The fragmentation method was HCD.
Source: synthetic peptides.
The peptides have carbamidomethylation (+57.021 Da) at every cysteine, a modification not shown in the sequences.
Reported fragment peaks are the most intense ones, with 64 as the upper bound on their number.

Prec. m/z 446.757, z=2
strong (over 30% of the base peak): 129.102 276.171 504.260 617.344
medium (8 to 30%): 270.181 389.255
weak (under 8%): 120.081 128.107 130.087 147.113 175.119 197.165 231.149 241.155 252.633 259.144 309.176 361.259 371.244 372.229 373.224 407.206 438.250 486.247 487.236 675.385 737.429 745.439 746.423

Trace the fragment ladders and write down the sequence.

The 2+ precursor at m/z 446.757 corresponds to a neutral mass of 891.499 Da.

y-ion ladder, read starting at the C-terminus, from H2O plus a proton (19.018):
y1 175.119: +156.101 = R
y3 407.206: +232.087 = a gap consistent with M + T
y4 504.260: +97.054 = P
y5 617.344: +113.084 = L/I
y6 745.439: +128.095 = K
Gap between the last y ion and the whole peptide (MH+): 147.07 = F

b series (read from the N-terminus; start 1.007, a proton):
b2 276.171: +275.164 = a gap consistent with F + K
b3 389.255: +113.084 = L/I

These steps get as far as FKLP[232.087]R, leaving the gaps open. Each L may be isoleucine.

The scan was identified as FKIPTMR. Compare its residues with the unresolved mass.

232.087: TM, 232.088 by calculation
Its calculated mass is 891.500 Da, and the precursor gives 891.499.

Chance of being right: 99%
Peak assignments: F immonium at 120.081, y1 at 175.119, y4++ at 252.633, b2-NH3 at 259.144, b2 at 276.171, y5++ at 309.176, a3 at 361.259, b3-H2O at 371.244, b3-NH3 at 372.229, y6++ at 373.224, b3 at 389.255, y3 at 407.206, y4-H2O at 486.247, y4-NH3 at 487.236, y4 at 504.260, y5 at 617.344, y6 at 745.439